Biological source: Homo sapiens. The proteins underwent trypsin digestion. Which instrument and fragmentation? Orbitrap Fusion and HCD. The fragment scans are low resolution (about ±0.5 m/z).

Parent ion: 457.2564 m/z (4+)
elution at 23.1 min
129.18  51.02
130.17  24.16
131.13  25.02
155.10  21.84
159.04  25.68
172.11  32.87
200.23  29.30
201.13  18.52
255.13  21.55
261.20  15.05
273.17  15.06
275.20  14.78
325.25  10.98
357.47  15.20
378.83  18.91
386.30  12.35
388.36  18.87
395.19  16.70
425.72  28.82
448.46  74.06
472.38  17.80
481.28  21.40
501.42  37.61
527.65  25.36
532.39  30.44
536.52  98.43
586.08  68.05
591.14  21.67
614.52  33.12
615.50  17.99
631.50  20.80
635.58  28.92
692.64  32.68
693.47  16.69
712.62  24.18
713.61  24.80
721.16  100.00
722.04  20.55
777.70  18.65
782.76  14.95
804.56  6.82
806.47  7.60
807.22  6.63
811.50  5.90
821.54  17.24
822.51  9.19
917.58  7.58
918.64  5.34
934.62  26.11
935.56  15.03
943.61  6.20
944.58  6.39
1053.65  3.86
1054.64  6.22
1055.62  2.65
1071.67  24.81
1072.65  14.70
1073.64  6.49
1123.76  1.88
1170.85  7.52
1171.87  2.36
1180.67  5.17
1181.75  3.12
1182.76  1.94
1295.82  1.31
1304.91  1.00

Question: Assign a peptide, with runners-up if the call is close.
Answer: TGNLGNVVHIERFKNK
Assignment confidence: high, 99%

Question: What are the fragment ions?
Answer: y12(2+) (721.16) | y4 or y8(2+) (536.52) | y9(2+) (586.08) | y1-H2O (129.18) | y11(2+) or y5 (692.64) | y10(2+) (635.58) | y7 (934.62) | b2 (159.04) | a2 or y2(2+) (131.13) | y8 (1071.67) | b3-H2O (255.13) | y12(3+) (481.28) | y13(2+) (777.70) | y6 (821.54) | b3 (273.17) | y2 (261.20) | y7 M+1 (935.56) | y8 M+1 (1072.65) | b4 (386.30) | y6 M+1 (822.51) | y7-NH3 (917.58) | y9 (1170.85) | y6-NH3 (804.56) | y8-NH3 (1054.64) | y7-NH3 M+1 (918.64) | y8-H2O (1053.65) | y8-NH3 M+1 (1055.62) | y9 M+1 (1171.87)

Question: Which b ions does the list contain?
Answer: b2, b3 and b4.